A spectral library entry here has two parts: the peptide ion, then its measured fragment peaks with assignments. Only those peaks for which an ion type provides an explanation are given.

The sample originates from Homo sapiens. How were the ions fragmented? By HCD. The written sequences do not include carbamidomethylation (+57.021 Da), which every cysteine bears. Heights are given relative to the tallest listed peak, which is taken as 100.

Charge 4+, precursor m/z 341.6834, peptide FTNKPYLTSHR
110.072; 4 [imm H] | 112.087; 4 [imm R-17] |
120.081; 100 [imm F] | 136.076; 7 [imm Y] |
175.119; 11 [y1] | 200.109; 2 [y3^2+] |
216.098; 2 [int. TN] | 221.128; 4 [a2] |
250.632; 4 [y4^2+] | 312.177; 5 [y2] |
399.210; 15 [y3] | 406.218; 3 [y10^3+] |
428.225; 2 [y7-18^2+] | 437.231; 9 [y7^2+] |
482.246; 2 [y4-18] | 500.257; 27 [y4] |
503.260; 2 [int. NKPY] | 613.341; 9 [y5] |
776.403; 4 [y6] | 873.457; 6 [y7]
Reliability: 0.99